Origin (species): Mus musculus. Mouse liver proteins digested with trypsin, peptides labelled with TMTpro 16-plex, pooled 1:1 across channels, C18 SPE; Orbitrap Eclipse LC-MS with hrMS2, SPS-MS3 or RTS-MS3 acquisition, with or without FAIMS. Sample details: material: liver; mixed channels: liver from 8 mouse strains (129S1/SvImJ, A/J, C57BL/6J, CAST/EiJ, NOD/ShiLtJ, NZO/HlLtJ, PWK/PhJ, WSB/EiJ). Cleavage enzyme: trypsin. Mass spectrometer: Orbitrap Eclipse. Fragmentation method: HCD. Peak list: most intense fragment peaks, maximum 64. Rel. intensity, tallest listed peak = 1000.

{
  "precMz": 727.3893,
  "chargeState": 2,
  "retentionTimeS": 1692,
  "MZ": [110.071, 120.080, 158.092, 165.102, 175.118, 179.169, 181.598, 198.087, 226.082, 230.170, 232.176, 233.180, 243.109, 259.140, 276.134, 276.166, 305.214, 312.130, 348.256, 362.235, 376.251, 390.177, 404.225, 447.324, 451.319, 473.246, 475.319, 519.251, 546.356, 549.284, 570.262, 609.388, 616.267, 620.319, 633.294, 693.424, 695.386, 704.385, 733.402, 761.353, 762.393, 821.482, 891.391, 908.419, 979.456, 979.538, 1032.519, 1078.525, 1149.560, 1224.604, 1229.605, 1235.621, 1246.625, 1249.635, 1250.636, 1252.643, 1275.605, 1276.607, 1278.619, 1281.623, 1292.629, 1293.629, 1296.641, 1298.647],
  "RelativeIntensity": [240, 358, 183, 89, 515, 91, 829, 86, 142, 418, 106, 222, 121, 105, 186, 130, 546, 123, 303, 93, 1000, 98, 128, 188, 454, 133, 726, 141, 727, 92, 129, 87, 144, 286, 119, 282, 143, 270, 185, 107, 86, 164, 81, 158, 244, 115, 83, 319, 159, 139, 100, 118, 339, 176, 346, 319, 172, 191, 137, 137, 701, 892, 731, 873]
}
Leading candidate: (+304.21)-AVAFQNS(+27.99)QTR [highly likely]
PTMs: a TMTpro tag on the N-terminus and formylation on S7; Molecular formula: C56[13C]7H101N17[15N]2O20; Monoisotopic mass: 1452.7646 Da; Mass error: -0.4 ppm; Share of listed intensity explained: 40%; Protein: Cytochrome b-c1 complex subunit 2, mitochondrial (Uqcrc2, Q9DB77); Residues: 163-172; Neutral mass: 1452.764 Da; Order not fixed by the main ion series: none
Assignments: immonium F = 120.080, y1-NH3 = 158.092, y1 = 175.118, y2-NH3 = 259.140, y2 = 276.166, cleaved tag = 305.214, a1 = 348.256, b1 = 376.251, internal FQN = 390.177, y3 = 404.225, a2 = 447.324, b2 = 475.319, y4 = 519.251, b3 = 546.356, y5-NH3 = 616.267, y5 = 633.294, b4 = 693.424, y6 = 761.353, b5 = 821.482, y7-NH3 = 891.391, y7 = 908.419, y8 = 979.456, y9 = 1078.525